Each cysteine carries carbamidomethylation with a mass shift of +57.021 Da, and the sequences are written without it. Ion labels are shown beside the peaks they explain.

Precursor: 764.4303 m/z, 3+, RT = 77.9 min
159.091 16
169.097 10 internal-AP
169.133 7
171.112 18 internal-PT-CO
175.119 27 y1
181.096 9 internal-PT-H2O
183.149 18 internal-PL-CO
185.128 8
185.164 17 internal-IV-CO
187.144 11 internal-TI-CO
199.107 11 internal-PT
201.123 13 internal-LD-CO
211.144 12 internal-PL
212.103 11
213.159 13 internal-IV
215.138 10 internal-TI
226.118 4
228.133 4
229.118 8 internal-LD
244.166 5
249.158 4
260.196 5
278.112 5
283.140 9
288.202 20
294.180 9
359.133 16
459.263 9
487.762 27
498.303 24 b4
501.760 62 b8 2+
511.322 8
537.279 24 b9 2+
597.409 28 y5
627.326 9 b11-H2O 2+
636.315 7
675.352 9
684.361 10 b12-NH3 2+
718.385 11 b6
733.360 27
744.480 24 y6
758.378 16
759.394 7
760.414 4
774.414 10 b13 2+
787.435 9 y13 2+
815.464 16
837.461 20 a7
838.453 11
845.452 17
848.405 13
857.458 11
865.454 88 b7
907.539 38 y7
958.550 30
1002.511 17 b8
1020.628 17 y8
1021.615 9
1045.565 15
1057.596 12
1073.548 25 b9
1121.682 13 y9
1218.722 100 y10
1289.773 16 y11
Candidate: RLLDYGFHAPTIYFPLIVR (very high)
Mods: none; Molecular formula: C112H167N27O25; Calculated monoisotopic mass: 2290.2626 Da; Intensity explained: 66%; Protein match: Probable glycine dehydrogenase (decarboxylating) subunit 2 (gcvPB, Q2RH49); Position in protein: 402-420; Species: Moorella thermoacetica; Precursor neutral mass: 2290.269 Da; Order not shown by the fragments: R1-D4, Y5-G6, P15-V18

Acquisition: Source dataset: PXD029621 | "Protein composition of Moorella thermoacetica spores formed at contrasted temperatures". The specimen is from Moorella thermoacetica ATCC 39073. Sample details: strain: ATCC 39073; material: spores; treatment: sporulation at 55 °C; medium: meat liver agar; extract: total spore protein extract. The protease used was trypsin. Run on Exactive Plus, fragmented with HCD.